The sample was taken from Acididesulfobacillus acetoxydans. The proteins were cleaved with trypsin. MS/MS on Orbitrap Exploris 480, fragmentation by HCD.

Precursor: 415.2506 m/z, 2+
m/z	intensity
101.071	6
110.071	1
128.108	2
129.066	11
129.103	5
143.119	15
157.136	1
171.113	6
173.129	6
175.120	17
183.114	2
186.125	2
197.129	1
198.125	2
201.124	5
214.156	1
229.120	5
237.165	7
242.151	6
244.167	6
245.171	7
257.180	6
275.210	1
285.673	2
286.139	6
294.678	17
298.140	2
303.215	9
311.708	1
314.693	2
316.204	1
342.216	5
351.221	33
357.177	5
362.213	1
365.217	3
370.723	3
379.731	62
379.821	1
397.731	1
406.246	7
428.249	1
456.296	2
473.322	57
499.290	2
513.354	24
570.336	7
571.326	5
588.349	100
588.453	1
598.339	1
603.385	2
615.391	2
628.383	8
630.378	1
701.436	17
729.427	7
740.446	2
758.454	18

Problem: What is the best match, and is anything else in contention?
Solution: AGLDGIKR - 99%

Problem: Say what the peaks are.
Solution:
a2 101.071
b2 129.066
internal GL-CO 143.119
internal GL 171.113
y1 175.120
internal LD-CO 201.124
a3 214.156
internal LD 229.120
y4 2+ 237.165
b3 242.151
y5-H2O 2+ 285.673
internal GLD 286.139
y5 2+ 294.678
y2 303.215
y6-H2O 2+ 342.216
y6 2+ 351.221
b4 357.177
y7-H2O 2+ 370.723
y7 2+ 379.731
precursor-H2O 2+ 406.246
y4-NH3 456.296
y4 473.322
y5-H2O 570.336
y5-NH3 571.326
y5 588.349
y6 701.436
y7-H2O 740.446
y7 758.454

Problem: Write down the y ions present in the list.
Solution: y1, y2, y4, y5, y6 and y7.

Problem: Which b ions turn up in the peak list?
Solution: b2, b3 and b4.